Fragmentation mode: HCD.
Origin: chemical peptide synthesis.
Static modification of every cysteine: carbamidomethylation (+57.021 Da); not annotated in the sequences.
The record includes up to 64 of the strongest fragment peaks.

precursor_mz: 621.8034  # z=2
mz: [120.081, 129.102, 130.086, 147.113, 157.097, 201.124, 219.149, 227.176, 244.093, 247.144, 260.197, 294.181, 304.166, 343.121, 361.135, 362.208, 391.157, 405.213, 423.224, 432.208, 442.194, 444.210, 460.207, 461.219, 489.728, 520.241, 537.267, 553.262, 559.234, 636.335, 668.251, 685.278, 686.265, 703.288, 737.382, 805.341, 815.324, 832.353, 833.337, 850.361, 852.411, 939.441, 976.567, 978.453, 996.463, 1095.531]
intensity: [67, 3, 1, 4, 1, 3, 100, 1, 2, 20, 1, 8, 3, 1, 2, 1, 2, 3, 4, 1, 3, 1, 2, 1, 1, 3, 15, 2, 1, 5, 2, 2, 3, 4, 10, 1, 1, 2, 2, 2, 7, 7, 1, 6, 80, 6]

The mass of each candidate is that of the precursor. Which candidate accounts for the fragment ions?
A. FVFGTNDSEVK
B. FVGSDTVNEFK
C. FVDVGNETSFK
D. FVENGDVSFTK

B (FVGSDTVNEFK). Matched fragment ions of the b and y series: 4 for A, 12 for B, 5 for C and 4 for D.

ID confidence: confident, 99%
Fragment matches:
120.081  immonium F
129.102  y1-18
130.086  y1-17
147.113  y1
157.097  int. VG
201.124  int. TV
219.149  a2
244.093  int. NE
247.144  b2
294.181  y2
304.166  b3
361.135  int. GSDT
405.213  y3-18
423.224  y3
444.210  int. TVNE
461.219  y8-18(2+)
489.728  y9-18(2+)
520.241  y4-17
537.267  y4
636.335  y5
737.382  y6
852.411  y7
939.441  y8
978.453  y9-18
996.463  y9
1095.531  y10